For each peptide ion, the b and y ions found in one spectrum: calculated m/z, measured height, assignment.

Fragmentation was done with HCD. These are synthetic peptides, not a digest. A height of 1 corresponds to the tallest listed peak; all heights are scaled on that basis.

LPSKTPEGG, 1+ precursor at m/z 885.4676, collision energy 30
211.144 ... 0.11 <b2>
298.176 ... 0.08 <b3>
359.156 ... 0.29 <y4>
426.271 ... 0.57 <b4>
460.204 ... 0.23 <y5>
527.319 ... 1.00 <b5>
588.299 ... 0.14 <y6>
675.331 ... 0.07 <y7>
753.414 ... 0.06 <b7>
772.384 ... 0.15 <y8>
810.436 ... 0.05 <b8>

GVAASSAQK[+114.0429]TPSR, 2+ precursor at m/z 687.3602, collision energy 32
157.097 ... 0.27 <b2>
175.119 ... 0.05 <y1>
228.134 ... 0.63 <b3>
262.151 ... 0.03 <y2>
299.171 ... 0.14 <b4>
359.204 ... 0.49 <y3>
386.203 ... 0.05 <b5>
415.728 ... 0.03 <y6 2+>
451.246 ... 0.05 <y7 2+>
460.251 ... 0.38 <y4>
473.235 ... 0.04 <b6>
494.762 ... 0.07 <y8 2+>
508.262 ... 0.03 <b10 2+>
538.278 ... 0.11 <y9 2+>
544.273 ... 0.02 <b7>
573.797 ... 0.09 <y10 2+>
600.304 ... 0.05 <b12 2+>
609.315 ... 0.12 <y11 2+>
658.849 ... 0.02 <y12 2+>
672.331 ... 0.03 <b8>
702.389 ... 0.41 <y5>
830.448 ... 0.49 <y6>
901.485 ... 0.48 <y7>
914.469 ... 0.04 <b9>
988.517 ... 0.65 <y8>
1015.517 ... 0.06 <b10>
1075.549 ... 1.00 <y9>
1146.586 ... 0.35 <y10>
1199.601 ... 0.02 <b12>
1217.623 ... 0.24 <y11>

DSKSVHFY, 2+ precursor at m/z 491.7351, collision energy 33
182.081 ... 0.57 <y1>
203.066 ... 0.12 <b2>
283.142 ... 0.04 <y4 2+>
327.664 ... 0.74 <b6 2+>
329.150 ... 0.69 <y2>
331.161 ... 0.05 <b3>
390.706 ... 0.21 <y6 2+>
401.198 ... 0.21 <b7 2+>
418.193 ... 0.09 <b4>
434.222 ... 0.39 <y7 2+>
466.208 ... 0.48 <y3>
517.262 ... 0.16 <b5>
565.277 ... 0.10 <y4>
652.309 ... 0.63 <y5>
654.321 ... 1.00 <b6>
780.404 ... 0.22 <y6>
801.389 ... 0.05 <b7>
867.436 ... 0.02 <y7>

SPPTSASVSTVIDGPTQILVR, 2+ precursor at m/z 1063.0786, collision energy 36
175.119 ... 0.13 <y1>
185.092 ... 0.22 <b2>
274.187 ... 0.03 <y2>
282.145 ... 0.07 <b3>
383.193 ... 0.08 <b4>
387.271 ... 0.04 <y3>
470.225 ... 0.02 <b5>
500.355 ... 0.03 <y4>
541.262 ... 0.09 <b6>
628.294 ... 0.03 <b7>
628.414 ... 0.02 <y5>
727.362 ... 0.05 <b8>
826.515 ... 0.04 <y7>
883.536 ... 1.00 <y8>
998.563 ... 0.12 <y9>
1019.563 ... 0.03 <y20 2+>
1111.647 ... 0.15 <y10>
1210.715 ... 0.07 <y11>
1311.763 ... 0.08 <y12>
1398.795 ... 0.20 <y13>
1497.864 ... 0.06 <y14>
1584.896 ... 0.08 <y15>
1655.933 ... 0.04 <y16>
1742.965 ... 0.03 <y17>
1844.012 ... 0.02 <y18>
1941.065 ... 0.05 <y19>

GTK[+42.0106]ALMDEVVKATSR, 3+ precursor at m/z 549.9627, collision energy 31
159.076 ... 0.06 <b2>
175.119 ... 0.02 <y1>
262.151 ... 0.01 <y2>
281.669 ... 0.04 <y5 2+>
329.182 ... 0.11 <b3>
331.203 ... 0.03 <y6 2+>
363.199 ... 0.06 <y3>
380.737 ... 0.03 <y7 2+>
400.219 ... 0.06 <b4>
434.236 ... 0.20 <y4>
445.259 ... 0.12 <y8 2+>
502.772 ... 0.17 <y9 2+>
562.331 ... 0.25 <y5>
568.292 ... 0.53 <y10 2+>
624.834 ... 0.75 <y11 2+>
660.353 ... 1.00 <y12 2+>
661.399 ... 0.25 <y6>
745.406 ... 0.28 <y13 2+>
760.468 ... 0.10 <y7>
889.510 ... 0.07 <y8>
1004.537 ... 0.19 <y9>
1135.578 ... 0.14 <y10>
1248.662 ... 0.05 <y11>

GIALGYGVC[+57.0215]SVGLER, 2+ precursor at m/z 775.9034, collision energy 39
171.113 ... 1.00 <b2>
175.119 ... 0.45 <y1>
242.150 ... 0.84 <b3>
304.162 ... 0.08 <y2>
355.234 ... 0.01 <b4>
410.703 ... 0.01 <y7 2+>
417.246 ... 0.03 <y3>
474.267 ... 0.20 <y4>
573.336 ... 0.08 <y5>
660.367 ... 0.13 <y6>
820.398 ... 0.29 <y7>
919.467 ... 0.08 <y8>
976.488 ... 0.41 <y9>
1139.551 ... 0.14 <y10>
1196.573 ... 0.45 <y11>
1309.657 ... 0.07 <y12>
1380.694 ... 0.05 <y13>

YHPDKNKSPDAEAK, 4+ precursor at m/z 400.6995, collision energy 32
147.113 ... 0.25 <y1>
218.150 ... 0.39 <y2>
301.130 ... 1.00 <b2>
315.658 ... 0.13 <y6 2+>
324.163 ... 0.02 <b8 3+>
347.193 ... 0.09 <y3>
359.174 ... 0.02 <y7 2+>
394.856 ... 0.02 <b10 3+>
398.182 ... 0.01 <b3>
418.230 ... 0.23 <y4>
423.222 ... 0.01 <y8 2+>
433.889 ... 0.06 <y12 3+>
442.225 ... 0.04 <b7 2+>
479.576 ... 0.01 <y13 3+>
480.243 ... 0.01 <y9 2+>
485.741 ... 0.03 <b8 2+>
513.209 ... 0.03 <b4>
533.257 ... 0.16 <y5>
534.267 ... 0.03 <b9 2+>
544.291 ... 0.03 <y10 2+>
601.804 ... 0.03 <y11 2+>
630.309 ... 0.27 <y6>
650.331 ... 0.03 <y12 2+>
717.341 ... 0.11 <y7>
845.436 ... 0.02 <y8>
883.442 ... 0.03 <b7>
959.479 ... 0.02 <y9>